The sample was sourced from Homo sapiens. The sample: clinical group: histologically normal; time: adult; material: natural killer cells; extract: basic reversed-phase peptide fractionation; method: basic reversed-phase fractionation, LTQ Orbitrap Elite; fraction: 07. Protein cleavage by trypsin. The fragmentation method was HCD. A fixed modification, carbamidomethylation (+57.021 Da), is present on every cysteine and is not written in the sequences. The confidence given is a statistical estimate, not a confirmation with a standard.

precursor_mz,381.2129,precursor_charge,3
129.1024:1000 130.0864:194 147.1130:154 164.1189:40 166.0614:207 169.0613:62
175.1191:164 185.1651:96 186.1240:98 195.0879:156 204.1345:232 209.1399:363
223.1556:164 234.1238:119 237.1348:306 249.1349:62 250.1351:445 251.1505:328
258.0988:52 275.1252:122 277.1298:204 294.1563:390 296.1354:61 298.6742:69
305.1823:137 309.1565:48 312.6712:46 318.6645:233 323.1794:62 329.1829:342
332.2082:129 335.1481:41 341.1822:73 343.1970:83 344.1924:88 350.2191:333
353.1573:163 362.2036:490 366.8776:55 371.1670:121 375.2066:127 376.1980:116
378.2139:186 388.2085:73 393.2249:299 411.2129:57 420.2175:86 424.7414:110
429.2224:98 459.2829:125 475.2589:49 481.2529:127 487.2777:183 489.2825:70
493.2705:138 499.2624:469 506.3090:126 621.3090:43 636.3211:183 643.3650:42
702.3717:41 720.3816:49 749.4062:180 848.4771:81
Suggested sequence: (carb)-IHVLHHGTGK
Estimated probability: 0.99
Elemental formula: C50H80N18O13; Calculated mass: 1140.6152 Da; Mass error: +1.4 ppm; Share of listed intensity explained: 75%; Cleavages seen: 9 of 9; Protein: Ubiquitin carboxyl-terminal hydrolase 39 (USP39, Q53GS9); Protein positions: 516-525; Taxon: Homo sapiens; Precursor neutral mass: 1140.617 Da; Order not fixed by the main ion series: none
Interpreted peaks: 129.1024 a1; 362.2036 y4; 499.2624 y5; 250.1351 y5(2+); 294.1563 b2; 209.1399 int HV-CO; 329.1829 y9(3+); 350.2191 int HVL; 251.1505 int LH; 237.1348 int HV; 393.2249 b3; 318.6645 y6(2+); 204.1345 y2; 130.0864 y1-NH3; 487.2777 int HVLH; 636.3211 y6; 749.4062 y7; 223.1556 int LH-CO; 353.1573 int HGTG; 195.0879 int HG; 147.1130 y1; 493.2705 y9(2+); 305.1823 y3; 481.2529 y5-H2O; 375.2066 y7(2+); 506.3090 b4; 275.1252 int HH; 424.7414 y8(2+); 186.1240 y2-H2O; 344.1924 y4-H2O; 848.4771 y8; 388.2085 int LHH; 296.1354 int HGT; 643.3650 b5